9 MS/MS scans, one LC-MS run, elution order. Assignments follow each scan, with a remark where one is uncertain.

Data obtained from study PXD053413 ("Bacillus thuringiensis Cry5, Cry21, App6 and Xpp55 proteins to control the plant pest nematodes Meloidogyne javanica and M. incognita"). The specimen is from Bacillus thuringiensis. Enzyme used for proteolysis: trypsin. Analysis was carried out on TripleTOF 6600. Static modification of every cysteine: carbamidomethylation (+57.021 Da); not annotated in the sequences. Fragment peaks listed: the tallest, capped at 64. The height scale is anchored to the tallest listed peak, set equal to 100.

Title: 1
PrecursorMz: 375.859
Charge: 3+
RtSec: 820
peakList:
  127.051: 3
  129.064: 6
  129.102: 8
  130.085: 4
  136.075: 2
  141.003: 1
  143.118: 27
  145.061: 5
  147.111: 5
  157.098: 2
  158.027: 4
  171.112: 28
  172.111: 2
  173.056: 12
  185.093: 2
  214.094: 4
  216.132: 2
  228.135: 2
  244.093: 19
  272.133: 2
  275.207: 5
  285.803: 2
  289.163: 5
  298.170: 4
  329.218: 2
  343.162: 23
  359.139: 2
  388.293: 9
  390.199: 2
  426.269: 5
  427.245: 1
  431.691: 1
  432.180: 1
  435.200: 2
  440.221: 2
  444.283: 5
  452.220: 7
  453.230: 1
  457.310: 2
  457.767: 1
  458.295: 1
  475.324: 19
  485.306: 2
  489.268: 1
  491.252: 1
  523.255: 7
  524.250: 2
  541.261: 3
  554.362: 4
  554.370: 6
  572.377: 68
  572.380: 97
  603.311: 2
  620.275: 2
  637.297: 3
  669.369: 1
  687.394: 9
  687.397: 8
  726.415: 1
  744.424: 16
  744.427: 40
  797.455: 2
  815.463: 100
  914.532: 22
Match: SKSSVNAYNR
Probability: 85%
Ions assigned:
- 136.075: imm Y
- 216.132: b2
- 272.133: y2-NH3
- 289.163: y2
- 390.199: b4
- 435.200: y3-NH3
- 452.220: y3
- 489.268: b5
- 523.255: y4
- 603.311: b6
- 620.275: y5-NH3
- 637.297: y5

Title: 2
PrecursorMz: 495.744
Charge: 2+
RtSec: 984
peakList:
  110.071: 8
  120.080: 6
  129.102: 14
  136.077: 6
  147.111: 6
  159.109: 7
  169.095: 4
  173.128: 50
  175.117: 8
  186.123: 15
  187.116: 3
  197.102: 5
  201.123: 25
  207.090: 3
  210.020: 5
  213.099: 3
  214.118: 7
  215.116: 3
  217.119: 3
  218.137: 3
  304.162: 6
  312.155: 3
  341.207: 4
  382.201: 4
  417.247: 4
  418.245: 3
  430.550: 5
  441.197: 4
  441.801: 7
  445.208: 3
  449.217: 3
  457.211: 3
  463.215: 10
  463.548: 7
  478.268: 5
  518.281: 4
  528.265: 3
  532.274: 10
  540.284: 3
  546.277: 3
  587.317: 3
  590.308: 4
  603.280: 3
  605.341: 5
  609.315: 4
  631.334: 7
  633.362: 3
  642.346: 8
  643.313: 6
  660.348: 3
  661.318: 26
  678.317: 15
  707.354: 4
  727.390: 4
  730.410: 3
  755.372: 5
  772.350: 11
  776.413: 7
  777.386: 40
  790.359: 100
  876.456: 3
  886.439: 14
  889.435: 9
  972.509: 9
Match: TVEEDLER
Probability: 90%
Ions assigned:
- 173.128: a2
- 175.117: y1
- 201.123: b2
- 304.162: y2
- 312.155: b3-H2O
- 417.247: y3
- 441.197: b4-H2O
- 532.274: y4
- 661.318: y5
- 772.350: y6-H2O
- 790.359: y6
- 889.435: y7

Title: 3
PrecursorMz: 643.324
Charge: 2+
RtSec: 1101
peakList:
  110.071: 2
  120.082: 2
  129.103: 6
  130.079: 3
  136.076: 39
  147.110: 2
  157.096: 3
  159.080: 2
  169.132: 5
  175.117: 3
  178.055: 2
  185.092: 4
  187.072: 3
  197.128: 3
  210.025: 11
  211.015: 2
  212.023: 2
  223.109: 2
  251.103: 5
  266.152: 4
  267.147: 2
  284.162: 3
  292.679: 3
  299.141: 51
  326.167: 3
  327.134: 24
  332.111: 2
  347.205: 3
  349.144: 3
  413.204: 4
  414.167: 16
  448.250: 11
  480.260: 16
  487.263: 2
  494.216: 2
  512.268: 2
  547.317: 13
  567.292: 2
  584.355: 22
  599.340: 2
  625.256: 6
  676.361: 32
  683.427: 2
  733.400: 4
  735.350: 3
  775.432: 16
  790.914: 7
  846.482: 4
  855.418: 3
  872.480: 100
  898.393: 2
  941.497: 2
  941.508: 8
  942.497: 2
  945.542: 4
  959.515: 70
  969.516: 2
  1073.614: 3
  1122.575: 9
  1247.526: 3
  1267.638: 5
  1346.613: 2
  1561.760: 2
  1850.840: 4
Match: YYSPVEVTTAR
Probability: 99%
Ions assigned:
- 136.076: imm Y
- 157.096: internal SP-CO
- 169.132: internal PV-CO
- 175.117: y1
- 185.092: internal SP
- 197.128: internal PV
- 223.109: internal YS-CO
- 251.103: internal YS
- 284.162: internal SPV
- 299.141: a2
- 326.167: internal PVE
- 327.134: b2
- 347.205: y3
- 413.204: internal SPVE
- 414.167: b3
- 448.250: y4
- 480.260: y9^2
- 547.317: y5
- 676.361: y6
- 775.432: y7
- 872.480: y8
- 941.508: y9-H2O
- 942.497: y9-NH3
- 959.515: y9
- 1122.575: y10

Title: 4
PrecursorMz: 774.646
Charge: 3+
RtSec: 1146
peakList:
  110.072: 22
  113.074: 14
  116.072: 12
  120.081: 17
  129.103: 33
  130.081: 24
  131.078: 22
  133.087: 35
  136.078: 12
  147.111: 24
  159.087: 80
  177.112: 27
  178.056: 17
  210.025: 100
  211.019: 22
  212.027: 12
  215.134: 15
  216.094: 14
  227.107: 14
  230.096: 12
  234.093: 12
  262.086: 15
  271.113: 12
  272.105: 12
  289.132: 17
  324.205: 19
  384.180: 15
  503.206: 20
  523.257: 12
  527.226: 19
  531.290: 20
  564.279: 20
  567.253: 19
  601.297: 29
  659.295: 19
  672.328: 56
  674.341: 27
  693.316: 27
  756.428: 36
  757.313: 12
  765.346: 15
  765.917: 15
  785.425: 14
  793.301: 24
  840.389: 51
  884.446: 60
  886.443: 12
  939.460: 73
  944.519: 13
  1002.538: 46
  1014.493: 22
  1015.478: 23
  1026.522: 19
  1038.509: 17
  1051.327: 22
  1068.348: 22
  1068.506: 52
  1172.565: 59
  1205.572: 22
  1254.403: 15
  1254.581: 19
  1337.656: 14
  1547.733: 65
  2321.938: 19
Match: CTCKQDDCWEVFEECKK
Probability: 98%
Ions assigned:
- 120.081: imm F
- 129.103: y1-H2O
- 147.111: y1
- 234.093: a2
- 262.086: b2
- 564.279: y4
- 693.316: y5
- 793.301: b6
- 840.389: y6
- 939.460: y7
- 1051.327: b8-NH3
- 1068.348: b8
- 1068.506: y8
- 1254.581: y9
- 2321.938: precursor

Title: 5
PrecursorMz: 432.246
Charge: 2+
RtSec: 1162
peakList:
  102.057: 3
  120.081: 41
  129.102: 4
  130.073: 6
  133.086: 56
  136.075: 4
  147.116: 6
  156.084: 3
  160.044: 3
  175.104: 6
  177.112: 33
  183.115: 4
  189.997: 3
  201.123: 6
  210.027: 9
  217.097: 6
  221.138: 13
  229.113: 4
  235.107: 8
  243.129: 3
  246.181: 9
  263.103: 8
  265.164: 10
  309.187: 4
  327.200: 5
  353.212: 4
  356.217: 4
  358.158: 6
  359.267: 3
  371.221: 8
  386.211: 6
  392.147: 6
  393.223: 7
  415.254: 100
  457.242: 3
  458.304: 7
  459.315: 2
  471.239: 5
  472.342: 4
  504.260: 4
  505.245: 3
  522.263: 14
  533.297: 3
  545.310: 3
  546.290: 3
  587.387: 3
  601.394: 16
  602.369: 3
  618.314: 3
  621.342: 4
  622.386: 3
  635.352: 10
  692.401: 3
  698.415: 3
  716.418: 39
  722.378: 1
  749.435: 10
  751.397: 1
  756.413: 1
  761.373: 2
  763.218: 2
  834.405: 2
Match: FDEILVK
Probability: 75%
Ions assigned:
- 120.081: imm F
- 129.102: y1-H2O
- 235.107: a2
- 246.181: y2
- 263.103: b2
- 356.217: internal EIL
- 358.158: internal DEI
- 359.267: y3
- 392.147: b3
- 601.394: y5
- 618.314: b5
- 698.415: y6-H2O
- 716.418: y6

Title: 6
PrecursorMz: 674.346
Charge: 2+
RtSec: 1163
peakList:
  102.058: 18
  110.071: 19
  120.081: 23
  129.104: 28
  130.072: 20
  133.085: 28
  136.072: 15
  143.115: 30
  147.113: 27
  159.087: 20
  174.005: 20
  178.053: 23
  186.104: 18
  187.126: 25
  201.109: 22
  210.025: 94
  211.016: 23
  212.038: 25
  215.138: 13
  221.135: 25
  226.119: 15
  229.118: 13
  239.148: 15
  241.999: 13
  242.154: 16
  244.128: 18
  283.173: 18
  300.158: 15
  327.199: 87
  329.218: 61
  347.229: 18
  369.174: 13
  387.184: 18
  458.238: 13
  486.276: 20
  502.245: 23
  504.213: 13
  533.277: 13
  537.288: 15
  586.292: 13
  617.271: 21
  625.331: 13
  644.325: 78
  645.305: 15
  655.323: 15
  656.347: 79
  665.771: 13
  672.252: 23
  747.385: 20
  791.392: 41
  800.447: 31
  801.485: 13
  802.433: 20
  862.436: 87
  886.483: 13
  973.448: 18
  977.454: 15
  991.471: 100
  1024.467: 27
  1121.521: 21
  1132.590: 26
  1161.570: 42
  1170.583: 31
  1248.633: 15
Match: VSGIEAFPEAAEK
Probability: 99%
Ions assigned:
- 120.081: imm F
- 147.113: y1
- 226.119: b3-H2O
- 244.128: b3
- 369.174: internal PEAA
- 387.184: internal SGIE
- 644.325: y6
- 791.392: y7
- 862.436: y8
- 991.471: y9
- 1161.570: y11

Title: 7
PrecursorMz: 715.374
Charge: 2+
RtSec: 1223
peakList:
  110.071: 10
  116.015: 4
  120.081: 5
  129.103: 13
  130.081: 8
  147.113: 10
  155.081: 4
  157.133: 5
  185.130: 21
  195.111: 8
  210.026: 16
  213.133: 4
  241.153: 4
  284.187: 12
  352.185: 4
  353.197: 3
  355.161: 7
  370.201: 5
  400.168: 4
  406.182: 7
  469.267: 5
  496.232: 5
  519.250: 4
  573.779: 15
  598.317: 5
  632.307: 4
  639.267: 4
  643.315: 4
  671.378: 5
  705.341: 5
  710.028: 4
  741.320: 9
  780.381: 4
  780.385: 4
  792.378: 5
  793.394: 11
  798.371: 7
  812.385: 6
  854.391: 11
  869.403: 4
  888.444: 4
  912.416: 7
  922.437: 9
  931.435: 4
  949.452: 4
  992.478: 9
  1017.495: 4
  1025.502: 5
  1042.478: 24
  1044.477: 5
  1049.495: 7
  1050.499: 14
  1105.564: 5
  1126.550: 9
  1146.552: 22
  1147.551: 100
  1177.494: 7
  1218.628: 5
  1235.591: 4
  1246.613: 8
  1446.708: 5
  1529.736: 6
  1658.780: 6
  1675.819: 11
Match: LAVPGAESALDQMK
Probability: 90%
Ions assigned:
- 129.103: y1-H2O
- 147.113: y1
- 157.133: a2
- 185.130: b2
- 573.779: y11^2
- 992.478: y9
- 1049.495: y10
- 1146.552: y11

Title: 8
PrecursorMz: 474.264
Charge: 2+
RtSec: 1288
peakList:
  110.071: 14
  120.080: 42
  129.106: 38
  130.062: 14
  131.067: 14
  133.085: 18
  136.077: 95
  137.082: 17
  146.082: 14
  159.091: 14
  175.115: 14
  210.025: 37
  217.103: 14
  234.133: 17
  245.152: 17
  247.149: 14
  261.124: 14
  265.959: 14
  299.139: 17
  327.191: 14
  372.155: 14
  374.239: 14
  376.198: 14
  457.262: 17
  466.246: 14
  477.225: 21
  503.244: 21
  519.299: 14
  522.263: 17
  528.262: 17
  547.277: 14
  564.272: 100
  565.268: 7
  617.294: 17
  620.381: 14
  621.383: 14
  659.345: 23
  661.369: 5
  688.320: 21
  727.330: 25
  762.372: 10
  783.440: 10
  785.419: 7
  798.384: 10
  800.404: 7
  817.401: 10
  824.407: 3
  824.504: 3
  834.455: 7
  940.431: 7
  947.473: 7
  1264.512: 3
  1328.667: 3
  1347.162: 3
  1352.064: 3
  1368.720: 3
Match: no confident match

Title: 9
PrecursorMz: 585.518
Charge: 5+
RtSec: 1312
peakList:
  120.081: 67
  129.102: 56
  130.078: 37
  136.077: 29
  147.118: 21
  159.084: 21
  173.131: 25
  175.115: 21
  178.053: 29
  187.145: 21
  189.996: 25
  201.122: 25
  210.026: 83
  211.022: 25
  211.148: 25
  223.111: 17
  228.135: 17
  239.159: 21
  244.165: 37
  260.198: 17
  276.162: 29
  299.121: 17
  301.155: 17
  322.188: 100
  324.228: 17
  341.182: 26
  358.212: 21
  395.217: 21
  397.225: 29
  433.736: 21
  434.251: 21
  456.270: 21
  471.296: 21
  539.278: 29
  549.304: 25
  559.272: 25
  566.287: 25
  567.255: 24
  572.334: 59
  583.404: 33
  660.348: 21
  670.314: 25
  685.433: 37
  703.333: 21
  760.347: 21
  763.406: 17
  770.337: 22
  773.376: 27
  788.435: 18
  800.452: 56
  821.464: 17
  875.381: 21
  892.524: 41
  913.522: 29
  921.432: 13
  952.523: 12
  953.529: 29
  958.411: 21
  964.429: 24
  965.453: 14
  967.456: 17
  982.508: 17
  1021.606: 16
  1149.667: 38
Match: no confident match